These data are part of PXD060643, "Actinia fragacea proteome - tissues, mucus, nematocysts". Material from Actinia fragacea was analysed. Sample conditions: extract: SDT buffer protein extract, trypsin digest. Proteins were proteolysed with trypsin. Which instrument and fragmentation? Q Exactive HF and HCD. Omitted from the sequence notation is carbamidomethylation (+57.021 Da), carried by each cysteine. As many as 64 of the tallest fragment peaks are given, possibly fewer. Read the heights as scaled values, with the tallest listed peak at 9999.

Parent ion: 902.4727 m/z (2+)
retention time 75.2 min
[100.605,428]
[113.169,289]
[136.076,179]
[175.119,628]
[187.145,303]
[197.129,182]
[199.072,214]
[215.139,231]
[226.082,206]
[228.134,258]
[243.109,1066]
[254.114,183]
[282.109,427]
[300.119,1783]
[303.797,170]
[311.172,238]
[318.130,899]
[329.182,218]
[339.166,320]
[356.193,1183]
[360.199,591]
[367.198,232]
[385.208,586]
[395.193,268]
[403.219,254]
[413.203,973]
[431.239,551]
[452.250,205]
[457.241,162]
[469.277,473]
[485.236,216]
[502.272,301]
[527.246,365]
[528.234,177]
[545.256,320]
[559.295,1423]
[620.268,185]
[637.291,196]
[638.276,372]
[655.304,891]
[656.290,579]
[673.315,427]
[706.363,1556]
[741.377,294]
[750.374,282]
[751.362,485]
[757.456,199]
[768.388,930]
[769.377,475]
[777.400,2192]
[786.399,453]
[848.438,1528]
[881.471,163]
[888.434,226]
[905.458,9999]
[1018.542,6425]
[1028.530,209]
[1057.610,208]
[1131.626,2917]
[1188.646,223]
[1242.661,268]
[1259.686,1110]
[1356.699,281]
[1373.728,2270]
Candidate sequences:
* ESTINQLIGAAFGAAGQR | 99%
Molecular formula: C77H126N24O26
Calculated monoisotopic mass: 1802.9275 Da
Matched intensity: 82%
Cleavages seen: 13 of 17
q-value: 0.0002
Measured neutral mass: 1802.931 Da
Stretches of unproven order: E1-T3, I4-N5, G16-Q17
Explained peaks:
175.12: y1
360.20: y3
431.24: y4
502.27: y5
559.30: y6
706.36: y7
777.40: y8
848.44: y9
905.46: y10
1018.54: y11
1131.63: y12
1259.69: y13
318.13: b3
545.26: b5
673.32: b6
786.40: b7
888.43: y10-NH3
1242.66: y13-NH3
199.07: b2-H2O
300.12: b3-H2O
413.20: b4-H2O
527.25: b5-H2O
528.23: b5-NH3
655.30: b6-H2O
656.29: b6-NH3
768.39: b7-H2O
769.38: b7-NH3
881.47: b8-H2O
187.15: int. TI-CO
197.13: int. TI-H2O
215.14: int. TI
228.13: int. IN
243.11: int. NQ
311.17: int. TIN-H2O
329.18: int. TIN
356.19: int. INQ
457.24: int. TINQ
469.28: int. INQL